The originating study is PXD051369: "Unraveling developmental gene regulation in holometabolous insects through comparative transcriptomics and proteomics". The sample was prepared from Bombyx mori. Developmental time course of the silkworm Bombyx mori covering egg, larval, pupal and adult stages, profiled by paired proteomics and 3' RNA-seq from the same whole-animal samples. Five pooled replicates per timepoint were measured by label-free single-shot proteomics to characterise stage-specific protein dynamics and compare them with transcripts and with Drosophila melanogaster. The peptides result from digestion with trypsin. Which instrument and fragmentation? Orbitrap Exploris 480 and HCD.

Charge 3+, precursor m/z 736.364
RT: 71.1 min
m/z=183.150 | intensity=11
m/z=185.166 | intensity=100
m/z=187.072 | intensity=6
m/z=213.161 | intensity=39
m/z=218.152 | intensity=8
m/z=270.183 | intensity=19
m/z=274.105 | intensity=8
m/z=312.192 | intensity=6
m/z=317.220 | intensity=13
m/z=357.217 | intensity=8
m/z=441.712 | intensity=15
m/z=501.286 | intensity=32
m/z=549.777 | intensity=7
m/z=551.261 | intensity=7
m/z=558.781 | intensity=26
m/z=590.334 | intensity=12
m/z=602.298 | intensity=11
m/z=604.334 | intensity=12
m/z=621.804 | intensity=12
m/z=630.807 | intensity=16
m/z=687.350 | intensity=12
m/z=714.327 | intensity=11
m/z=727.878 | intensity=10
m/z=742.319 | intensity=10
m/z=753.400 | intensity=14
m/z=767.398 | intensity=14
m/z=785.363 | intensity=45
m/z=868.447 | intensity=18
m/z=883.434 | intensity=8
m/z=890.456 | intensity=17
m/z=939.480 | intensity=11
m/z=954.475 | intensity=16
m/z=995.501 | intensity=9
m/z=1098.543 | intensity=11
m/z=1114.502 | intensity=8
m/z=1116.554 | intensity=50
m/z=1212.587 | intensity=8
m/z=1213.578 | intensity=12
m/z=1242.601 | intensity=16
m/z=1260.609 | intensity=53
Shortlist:
1. GLNHEYAPISGEATYTDAVAK, 0.99
Elemental formula: C97H147N25O34 | Theoretical neutral mass: 2206.0542 Da | Share of listed intensity explained: 25% | Source protein: Aspartate aminotransferase (732869, Q1HQC7) | Protein positions: 92-112 | Measured neutral mass: 2206.070 Da
Peak identities:
m/z 218.15: y2
m/z 317.22: y3
m/z 604.33: y6
m/z 767.40: y7
m/z 868.45: y8
m/z 939.48: y9
m/z 1212.59: y12
m/z 551.26: b5
m/z 714.33: b6
m/z 785.36: b7
m/z 441.71: b8^2
m/z 995.50: b9
m/z 274.11: int SGE